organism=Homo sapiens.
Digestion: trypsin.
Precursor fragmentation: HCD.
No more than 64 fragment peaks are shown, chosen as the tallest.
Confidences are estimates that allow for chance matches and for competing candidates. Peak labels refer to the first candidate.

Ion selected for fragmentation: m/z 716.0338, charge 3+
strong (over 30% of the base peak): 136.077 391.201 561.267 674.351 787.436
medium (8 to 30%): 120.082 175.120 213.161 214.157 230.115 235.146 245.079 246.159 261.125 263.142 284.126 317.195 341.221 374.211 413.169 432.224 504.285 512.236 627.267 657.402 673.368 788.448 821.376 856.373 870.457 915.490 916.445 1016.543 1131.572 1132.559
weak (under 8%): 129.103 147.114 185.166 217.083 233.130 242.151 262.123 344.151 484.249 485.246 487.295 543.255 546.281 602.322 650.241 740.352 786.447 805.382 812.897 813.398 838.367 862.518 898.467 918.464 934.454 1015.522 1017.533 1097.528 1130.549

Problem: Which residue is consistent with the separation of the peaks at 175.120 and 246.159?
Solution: They sit 71.039 apart, and that matches alanine (A) (residue mass 71.037).

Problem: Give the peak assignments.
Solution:
674.351 → y6
561.267 → y5
787.436 → y7
391.201 → b3
136.077 → Imm-Y
317.195 → y3
235.146 → a2
432.224 → y4
504.285 → b4
1131.572 → y10
413.169 → PADE internal
627.267 → PADEVD internal
175.120 → y1
284.126 → PAD internal
263.142 → b2
916.445 → b8
1016.543 → y9
915.490 → y8
512.236 → PADEV internal
246.159 → y2
214.157 → QL-CO internal
230.115 → TQ internal
245.079 → DE internal
341.221 → VQL internal
242.151 → QL internal
813.398 → y15-NH3 2+
898.467 → y8-NH3
1130.549 → b10
543.255 → y5-H2O
1015.522 → b9
217.083 → DT internal
812.897 → y15-H2O 2+

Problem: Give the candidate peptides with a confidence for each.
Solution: YVQLPADEVDTQLLQ[Deamidated]DAAR - almost certain

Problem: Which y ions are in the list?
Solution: y1, y2, y3, y4, y5, y6, y7, y8, y9 and y10.

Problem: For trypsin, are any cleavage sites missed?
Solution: None were missed.

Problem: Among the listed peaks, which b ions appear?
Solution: b2, b3, b4, b8, b9 and b10.